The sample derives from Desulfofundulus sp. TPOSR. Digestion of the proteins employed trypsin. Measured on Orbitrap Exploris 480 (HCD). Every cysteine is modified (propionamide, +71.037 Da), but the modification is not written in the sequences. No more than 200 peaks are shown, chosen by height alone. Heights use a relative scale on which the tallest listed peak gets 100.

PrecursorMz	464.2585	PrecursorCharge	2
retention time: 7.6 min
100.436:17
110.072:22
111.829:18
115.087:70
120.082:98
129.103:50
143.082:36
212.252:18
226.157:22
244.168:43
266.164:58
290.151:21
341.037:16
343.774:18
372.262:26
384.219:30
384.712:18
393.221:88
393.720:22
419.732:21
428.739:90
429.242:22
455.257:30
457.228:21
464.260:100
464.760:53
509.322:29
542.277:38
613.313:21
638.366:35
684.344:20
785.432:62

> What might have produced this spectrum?
AAFEHKPK
Assignment confidence: 99%

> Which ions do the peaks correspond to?
Imm-H	110.072
a2	115.087
Imm-F	120.082
y1-H2O	129.103
b2	143.082
y2-H2O	226.157
y2	244.168
int. HK	266.164
b3	290.151
y3	372.262
y6-H2O^2	384.219
y6-NH3^2	384.712
y6^2	393.221
y6^2+i	393.720
y7-H2O^2	419.732
y7^2	428.739
y7^2+i	429.242
prec-H2O^2	455.257
prec^2	464.260
prec^2+i	464.760
y4	509.322
int. FEHK	542.277
y5	638.366
b6	684.344
y6	785.432

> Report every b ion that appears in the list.
b2, b3 and b6.